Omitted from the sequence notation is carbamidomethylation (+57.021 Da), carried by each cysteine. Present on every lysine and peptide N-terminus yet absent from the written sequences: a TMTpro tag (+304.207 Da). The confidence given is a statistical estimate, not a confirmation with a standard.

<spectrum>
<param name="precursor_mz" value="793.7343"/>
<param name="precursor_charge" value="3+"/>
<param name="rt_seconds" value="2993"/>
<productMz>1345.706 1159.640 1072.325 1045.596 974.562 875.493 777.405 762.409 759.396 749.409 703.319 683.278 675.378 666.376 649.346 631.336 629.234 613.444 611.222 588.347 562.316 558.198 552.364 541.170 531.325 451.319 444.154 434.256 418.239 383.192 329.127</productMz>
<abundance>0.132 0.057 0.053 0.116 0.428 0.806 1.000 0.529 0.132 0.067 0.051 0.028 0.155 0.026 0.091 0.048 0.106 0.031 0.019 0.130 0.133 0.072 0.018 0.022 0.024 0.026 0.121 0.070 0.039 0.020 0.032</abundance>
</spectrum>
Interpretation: EQSQPCADNAVLSSGLTAAR
Conf.: almost certain, 99%
PTMs: only the fixed ones
Monoisotopic mass: 2378.1821 Da
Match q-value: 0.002
Protein: Casein kinase II subunit alpha' (CSNK2A2, P19784)
Residues whose order the peaks leave open: P5-C6, A7-D8, T17-R20
Peak annotations: internal-PCA at 329.127, y4 at 418.239, b1 at 434.256, internal-PCAD at 444.154, y5 at 531.325, internal-PCADN at 558.198, b2 at 562.316, y6 at 588.347, internal-PCADNA at 629.234, b3-H2O at 631.336, b3 at 649.346, y7 at 675.378, a4 at 749.409, b4-H2O at 759.396, y8 at 762.409, b4 at 777.405, y9 at 875.493, y10 at 974.562, y11 at 1045.596, y12 at 1159.640, y14 at 1345.706

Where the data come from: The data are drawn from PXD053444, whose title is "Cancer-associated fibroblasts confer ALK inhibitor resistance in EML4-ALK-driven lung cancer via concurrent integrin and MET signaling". The sample under study is from Homo sapiens. Digestion enzyme: trypsin. Measurements were performed with Q Exactive as the instrument.